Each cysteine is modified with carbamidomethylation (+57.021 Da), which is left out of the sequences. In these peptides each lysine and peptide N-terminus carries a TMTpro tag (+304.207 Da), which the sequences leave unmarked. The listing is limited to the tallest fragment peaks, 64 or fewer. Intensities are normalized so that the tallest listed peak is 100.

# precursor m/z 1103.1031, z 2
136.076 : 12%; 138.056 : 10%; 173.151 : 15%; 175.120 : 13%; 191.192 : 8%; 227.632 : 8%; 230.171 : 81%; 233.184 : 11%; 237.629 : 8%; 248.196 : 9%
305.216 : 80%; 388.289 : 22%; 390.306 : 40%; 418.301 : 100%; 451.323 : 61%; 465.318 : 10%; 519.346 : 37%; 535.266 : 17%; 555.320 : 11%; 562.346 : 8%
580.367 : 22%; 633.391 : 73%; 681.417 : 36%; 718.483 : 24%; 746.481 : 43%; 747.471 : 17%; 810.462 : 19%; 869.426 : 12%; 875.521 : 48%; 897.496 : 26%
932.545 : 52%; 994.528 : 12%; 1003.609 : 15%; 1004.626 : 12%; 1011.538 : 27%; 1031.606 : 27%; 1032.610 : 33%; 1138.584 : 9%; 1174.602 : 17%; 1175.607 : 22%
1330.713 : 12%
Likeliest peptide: LTNLEGVYNSETEK
Conf.: 99%
Other candidates: none
Modifications: only the fixed ones
Chemical formula: C84[13C]14H159N19[15N]4O33
Calculated monoisotopic mass: 2204.1822 Da
Intensity explained: 73%
Bonds covered: 13 of 13
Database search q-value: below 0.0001
Protein's organism: Mus musculus
Residues the ladder does not order: none
Explained peaks: 136.076 immonium Y | 305.216 tag ion | 390.306 a1 | 418.301 b1 | 451.323 y1 | 519.346 b2 | 580.367 y2 | 633.391 b3 | 681.417 y3 | 718.483 a4 | 746.481 b4 | 810.462 y4 | 875.521 b5 | 897.496 y5 | 932.545 b6 | 1011.538 y6 | 1031.606 b7 | 1032.610 b7 M+1 | 1174.602 y7 | 1175.607 y7 M+1 | 1330.713 y9

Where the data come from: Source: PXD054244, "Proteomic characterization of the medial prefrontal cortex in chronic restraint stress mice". Source organism: Mus musculus. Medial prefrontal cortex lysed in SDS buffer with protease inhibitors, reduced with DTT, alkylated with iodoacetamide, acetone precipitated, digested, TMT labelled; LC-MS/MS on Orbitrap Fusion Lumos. Enzyme: trypsin. Spectra from Orbitrap Fusion Lumos.